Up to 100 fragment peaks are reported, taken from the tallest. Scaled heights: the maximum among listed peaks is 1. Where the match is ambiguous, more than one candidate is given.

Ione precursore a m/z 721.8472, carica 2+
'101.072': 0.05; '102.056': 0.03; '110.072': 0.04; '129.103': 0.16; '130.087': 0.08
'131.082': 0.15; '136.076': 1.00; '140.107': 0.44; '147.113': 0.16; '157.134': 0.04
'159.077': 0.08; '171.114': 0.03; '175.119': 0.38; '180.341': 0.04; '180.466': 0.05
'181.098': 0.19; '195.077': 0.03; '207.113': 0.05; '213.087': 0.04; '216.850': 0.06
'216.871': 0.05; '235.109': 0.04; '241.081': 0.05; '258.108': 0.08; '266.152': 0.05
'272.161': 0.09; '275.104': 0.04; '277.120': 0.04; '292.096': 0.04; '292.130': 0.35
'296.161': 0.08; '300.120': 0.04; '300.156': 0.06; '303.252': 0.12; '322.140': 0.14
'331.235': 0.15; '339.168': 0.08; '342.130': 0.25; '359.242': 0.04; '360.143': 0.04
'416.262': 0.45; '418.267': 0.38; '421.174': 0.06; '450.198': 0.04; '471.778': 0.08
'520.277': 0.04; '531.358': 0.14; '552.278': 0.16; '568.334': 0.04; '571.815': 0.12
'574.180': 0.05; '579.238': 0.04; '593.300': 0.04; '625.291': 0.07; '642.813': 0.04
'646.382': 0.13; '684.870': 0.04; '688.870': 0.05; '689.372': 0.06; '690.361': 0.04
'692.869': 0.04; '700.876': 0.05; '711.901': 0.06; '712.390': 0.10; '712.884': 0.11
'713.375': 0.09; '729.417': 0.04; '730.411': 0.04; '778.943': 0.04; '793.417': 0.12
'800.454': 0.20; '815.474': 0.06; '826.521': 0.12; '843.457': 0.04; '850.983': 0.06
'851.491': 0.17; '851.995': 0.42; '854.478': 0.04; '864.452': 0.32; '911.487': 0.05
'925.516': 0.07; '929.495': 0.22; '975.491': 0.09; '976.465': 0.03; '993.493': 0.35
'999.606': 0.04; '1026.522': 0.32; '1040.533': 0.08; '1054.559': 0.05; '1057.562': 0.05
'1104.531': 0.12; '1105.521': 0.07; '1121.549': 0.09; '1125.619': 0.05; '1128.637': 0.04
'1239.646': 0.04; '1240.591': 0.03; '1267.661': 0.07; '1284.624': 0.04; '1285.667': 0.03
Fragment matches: 147.113 y1 +K; 331.235 y2 +K[Propionyl]; 418.267 y3 +S; 646.382 y5 +DI; 793.417 y6 +M[Oxidation]; 864.452 y7 +A; 993.493 y8 +E; 1121.549 y9 +Q; 1284.624 y10 +Y; 642.813 y10²⁺; 159.077 b2 +SA; 322.140 b3 +Y; 450.198 b4 +Q; 579.238 b5 +E; 129.103 y1-H2O; 130.087 y1-NH3; 729.417 y6-CH4SO; 800.454 y7-CH4SO; 929.495 y8-CH4SO; 975.491 y8-H2O; 976.465 y8-NH3; 1057.562 y9-CH4SO; 1104.531 y9-NH3; 552.278 y9-H2O²⁺; 131.082 a2; 421.174 internal-YQE; 101.072 immonium Q; 102.056 immonium E; 136.076 immonium Y
Putative peptide: SAYQEAM[Oxidation]DISK[Propionyl]K (0.90)
PTMs: oxidation on M7 and propionylation on K11; Formula: C61H99N15O23S; Calculated monoisotopic mass: 1441.6759 Da; Precursor mass error: +2.7 ppm; Matched intensity: 41%; Cleavages seen: 9 of 11; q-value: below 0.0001; Protein's organism: Homo sapiens; Precursor neutral mass: 1441.680 Da; Residues whose order the peaks leave open: S1-A2, D8-I9

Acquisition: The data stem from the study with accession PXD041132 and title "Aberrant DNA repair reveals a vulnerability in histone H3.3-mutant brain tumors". Species: Homo sapiens. Sample details: strain: U2OS; material: cells (histone gel bands from total extract). The digest was prepared with trypsin. How were the spectra acquired? On Q Exactive HF, using HCD.